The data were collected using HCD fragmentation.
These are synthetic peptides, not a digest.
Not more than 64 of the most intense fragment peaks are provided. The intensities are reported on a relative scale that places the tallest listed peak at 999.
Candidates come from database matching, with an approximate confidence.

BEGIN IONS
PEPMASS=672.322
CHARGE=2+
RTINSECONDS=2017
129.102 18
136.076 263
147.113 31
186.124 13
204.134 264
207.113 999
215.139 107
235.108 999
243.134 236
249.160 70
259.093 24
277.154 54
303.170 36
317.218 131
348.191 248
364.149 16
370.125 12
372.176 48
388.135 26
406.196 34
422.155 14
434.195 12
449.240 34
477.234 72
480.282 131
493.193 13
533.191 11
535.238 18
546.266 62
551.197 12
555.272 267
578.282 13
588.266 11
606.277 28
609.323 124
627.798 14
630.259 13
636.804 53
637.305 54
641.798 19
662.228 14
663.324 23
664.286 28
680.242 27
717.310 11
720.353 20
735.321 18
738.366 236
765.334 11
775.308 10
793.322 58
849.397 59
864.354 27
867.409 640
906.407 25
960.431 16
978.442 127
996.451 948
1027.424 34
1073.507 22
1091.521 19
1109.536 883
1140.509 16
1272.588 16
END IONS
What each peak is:
147.113: y1 +K
204.134: y2 +G
317.218: y3 +L
480.282: y4 +Y
609.323: y5 +E
738.366: y6 +E
867.409: y7 +E
996.451: y8 +E
1109.536: y9 +L
555.272: y9^2
1272.588: y10 +Y
636.804: y10^2
235.108: b2 +AY
348.191: b3 +L
477.234: b4 +E
606.277: b5 +E
735.321: b6 +E
864.354: b7 +E
1027.424: b8 +Y
1140.509: b9 +L
129.102: y1-H2O
186.124: y2-H2O
720.353: y6-H2O
849.397: y7-H2O
978.442: y8-H2O
1091.521: y9-H2O
546.266: y9-H2O^2
627.798: y10-H2O^2
588.266: b5-H2O
717.310: b6-H2O
207.113: a2
449.240: a4
578.282: a5
215.139: internal-LE-CO
243.134: internal-LE
249.160: internal-YL-CO
259.093: internal-EE
277.154: internal-YL
370.125: internal-EEE-H2O
372.176: internal-LEE
388.135: internal-EEE
406.196: internal-YLE
422.155: internal-EEY
535.238: internal-YLEE
551.197: internal-EEEY
136.076: imm. Y
637.305: y10^2 13C
Matches:
  AYLEEEEYLGK	confident, 99%
PTMs: none
Elemental formula: C61H90N12O22
Monoisotopic mass: 1342.6293 Da
Matched intensity: 96%
Cleavages seen: 10 of 10
Neutral mass: 1342.629 Da
Residues whose order the peaks leave open: none